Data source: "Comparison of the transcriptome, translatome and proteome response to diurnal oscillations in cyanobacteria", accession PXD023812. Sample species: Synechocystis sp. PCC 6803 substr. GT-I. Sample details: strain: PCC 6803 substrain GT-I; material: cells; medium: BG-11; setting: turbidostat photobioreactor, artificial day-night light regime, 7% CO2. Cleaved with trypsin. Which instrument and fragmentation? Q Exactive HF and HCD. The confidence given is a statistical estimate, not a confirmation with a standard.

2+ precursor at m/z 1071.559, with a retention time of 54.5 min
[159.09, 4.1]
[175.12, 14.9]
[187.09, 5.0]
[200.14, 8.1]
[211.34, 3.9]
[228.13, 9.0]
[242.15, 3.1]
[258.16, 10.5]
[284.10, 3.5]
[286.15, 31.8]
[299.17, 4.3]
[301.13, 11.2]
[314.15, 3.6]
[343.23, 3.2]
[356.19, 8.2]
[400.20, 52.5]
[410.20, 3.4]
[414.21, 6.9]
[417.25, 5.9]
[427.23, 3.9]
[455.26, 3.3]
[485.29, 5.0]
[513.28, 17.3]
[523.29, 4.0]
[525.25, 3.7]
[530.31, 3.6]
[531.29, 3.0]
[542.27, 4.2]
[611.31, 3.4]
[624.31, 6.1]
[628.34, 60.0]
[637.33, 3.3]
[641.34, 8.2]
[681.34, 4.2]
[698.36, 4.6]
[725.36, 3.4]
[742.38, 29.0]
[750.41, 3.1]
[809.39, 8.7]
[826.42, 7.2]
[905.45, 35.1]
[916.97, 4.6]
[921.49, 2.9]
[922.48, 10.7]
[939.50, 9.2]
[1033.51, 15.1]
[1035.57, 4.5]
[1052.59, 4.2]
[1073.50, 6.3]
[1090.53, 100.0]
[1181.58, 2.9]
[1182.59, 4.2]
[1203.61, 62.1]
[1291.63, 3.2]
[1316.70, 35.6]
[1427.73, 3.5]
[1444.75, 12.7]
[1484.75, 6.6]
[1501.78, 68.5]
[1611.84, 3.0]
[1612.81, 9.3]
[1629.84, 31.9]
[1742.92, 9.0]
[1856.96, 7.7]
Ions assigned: 159.09 imm(W), 175.12 y1, 200.14 internal NL-CO, 228.13 internal NL, 242.15 internal LQ, 258.16 a2, 286.15 b2, 299.17 internal LQG, 301.13 internal WN, 314.15 internal QGQ, 356.19 internal NLQ, 400.20 b3, 414.21 internal WNL, 417.25 y3, 427.23 internal LQGQ, 485.29 a4, 513.28 b4, 531.29 y4, 542.27 internal WNLQ, 611.31 y5-NH3, 624.31 b5-NH3, 628.34 y5, 641.34 b5, 681.34 b6-NH3, 698.36 b6, 725.36 y6-NH3, 742.38 y6, 809.39 b7-NH3, 826.42 b7, 905.45 y7, 921.49 b8-H2O, 922.48 b8-NH3, 939.50 b8, 1033.51 y8, 1035.57 b9-NH3, 1052.59 b9, 1073.50 y9-NH3, 1090.53 y9, 1203.61 y10, 1316.70 y11, 1427.73 y12-NH3, 1444.75 y12, 1484.75 y13-NH3, 1501.78 y13, 1611.84 b14, 1612.81 y14-NH3, 1629.84 y14, 1742.92 y15, 1856.96 y16
Assignment: VWNLQGQLLGQYNPNLER, 0.99
Modifications: none
Calculated mass: 2141.1018 Da
Cleavages seen: 15 of 17
Source protein: Uncharacterized WD repeat-containing protein slr1410 (slr1410, P73595)
Residues: 289-306
Species: Synechocystis sp.
Residues whose order the peaks leave open: V1-W2, L16-E17